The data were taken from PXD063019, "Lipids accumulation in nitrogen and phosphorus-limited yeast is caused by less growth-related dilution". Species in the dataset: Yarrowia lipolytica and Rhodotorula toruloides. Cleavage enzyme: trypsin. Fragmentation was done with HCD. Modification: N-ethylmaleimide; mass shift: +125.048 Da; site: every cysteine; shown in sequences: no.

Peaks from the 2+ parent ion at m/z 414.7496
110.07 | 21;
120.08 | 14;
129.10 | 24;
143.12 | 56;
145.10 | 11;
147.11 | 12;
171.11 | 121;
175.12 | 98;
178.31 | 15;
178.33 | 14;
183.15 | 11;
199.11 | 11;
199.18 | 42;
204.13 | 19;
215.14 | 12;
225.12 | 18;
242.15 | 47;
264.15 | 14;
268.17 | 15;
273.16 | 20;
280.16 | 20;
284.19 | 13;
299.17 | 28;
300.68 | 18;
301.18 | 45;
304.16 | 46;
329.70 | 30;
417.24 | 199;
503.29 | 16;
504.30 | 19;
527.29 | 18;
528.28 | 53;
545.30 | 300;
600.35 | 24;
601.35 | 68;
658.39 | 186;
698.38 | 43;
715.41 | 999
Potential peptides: {"IGLQIER": "99%"}
Mass error: -2.2 ppm; Bond coverage: 6 of 6; Termini: one end was not made by the enzyme; Order not shown by the fragments: none
Explained peaks:
715.41,y(6)
545.30,y(4)
417.24,y(3)
658.39,y(5)
171.11,b(2)
175.12,y(1)
143.12,a(2)
528.28,y(4)-NH3
242.15,int LQ
304.16,y(2)
698.38,y(6)-NH3
329.70,y(5)^2
299.17,int GLQ
273.16,y(4)^2
527.29,y(4)-H2O
264.15,y(4)-H2O^2
284.19,b(3)